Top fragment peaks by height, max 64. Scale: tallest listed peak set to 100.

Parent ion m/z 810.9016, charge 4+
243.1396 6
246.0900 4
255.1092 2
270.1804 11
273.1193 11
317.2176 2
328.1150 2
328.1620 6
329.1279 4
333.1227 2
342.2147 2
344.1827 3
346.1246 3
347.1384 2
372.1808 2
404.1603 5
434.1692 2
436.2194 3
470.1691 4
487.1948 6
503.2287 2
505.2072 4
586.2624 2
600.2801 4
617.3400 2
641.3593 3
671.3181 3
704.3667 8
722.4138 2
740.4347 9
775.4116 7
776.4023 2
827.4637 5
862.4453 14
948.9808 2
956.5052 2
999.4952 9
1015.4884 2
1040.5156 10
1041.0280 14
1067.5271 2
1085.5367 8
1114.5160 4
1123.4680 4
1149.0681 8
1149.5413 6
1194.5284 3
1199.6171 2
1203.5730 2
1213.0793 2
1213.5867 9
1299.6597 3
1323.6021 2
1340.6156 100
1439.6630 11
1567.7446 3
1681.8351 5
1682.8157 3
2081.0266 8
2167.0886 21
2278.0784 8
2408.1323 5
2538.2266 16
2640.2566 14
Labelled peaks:
246.0900: internal-NM
255.1092: internal-ASN-H2O
270.1804: b(3)
273.1193: internal-ASN
317.2176: y(3)
328.1150: internal-EES-H2O
329.1279: internal-NMT-H2O
333.1227: internal-SNM
342.2147: internal-NKV
344.1827: y(7)-NH3^2
346.1246: internal-EES
347.1384: internal-NMT
372.1808: y(11)^3
404.1603: internal-ASNM
434.1692: internal-SNMT
617.3400: y(6)
641.3593: internal-PSTINK
704.3667: y(7)
775.4116: y(8)
862.4453: y(9)
999.4952: y(10)
1040.5156: y(20)^2
1114.5160: y(11)
1213.0793: y(23)^2
1323.6021: y(13)-NH3
1340.6156: y(13)
1439.6630: y(14)
1681.8351: y(16)
2167.0886: y(21)
2278.0784: y(22)-H2O
2408.1323: y(23)-NH3
2538.2266: y(24)
Suggested sequence: VVASNMTLEESPSTINKVPEDHSASGGWVAK
How sure: 99%
PTMs: none; Calculated mass: 3239.5769 Da; Precursor error: +0.1 ppm; Share of listed intensity explained: 65%; Bonds covered: 15 of 30; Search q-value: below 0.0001; Protein: Glycine cleavage system H protein (SMACR_07976, A0A8S8ZPK6); Position in protein: 110-140; Observed mass: 3239.577 Da

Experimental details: Taxon: Sordaria macrospora. Recorded for this sample: strain: R19027 (wild type); genotype: wild type; genome: PRJNA391581; material: mycelium; time: 7 days; medium: BMM liquid medium; method: trypsin digestion, pH 8. The digesting enzyme was trypsin.